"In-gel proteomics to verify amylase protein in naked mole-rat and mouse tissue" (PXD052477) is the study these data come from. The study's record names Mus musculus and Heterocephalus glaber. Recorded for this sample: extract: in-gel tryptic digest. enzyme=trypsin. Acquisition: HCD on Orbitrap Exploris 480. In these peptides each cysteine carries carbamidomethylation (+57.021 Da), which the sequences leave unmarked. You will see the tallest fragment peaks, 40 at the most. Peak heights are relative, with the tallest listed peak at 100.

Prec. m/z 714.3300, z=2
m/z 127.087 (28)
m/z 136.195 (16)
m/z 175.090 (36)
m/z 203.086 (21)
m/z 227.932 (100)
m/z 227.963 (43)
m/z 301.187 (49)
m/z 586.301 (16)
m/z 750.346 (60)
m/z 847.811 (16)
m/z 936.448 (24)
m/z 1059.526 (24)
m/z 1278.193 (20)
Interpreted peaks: y(7) = 750.346, y(3) = 301.187, a(2) = 175.090, y(9) = 936.448, b(2) = 203.086
Suggested sequence: AMSTTSVSSM[Oxidation]QPGK [90%]
Formula: C56H98N16O23S2
Theoretical neutral mass: 1426.6432 Da
Bonds covered: 4 of 13
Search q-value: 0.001
Measured neutral mass: 1426.645 Da
Order not shown by the fragments: A1-M2, S3-T5, S6-V7, S8-Q11, P12-K14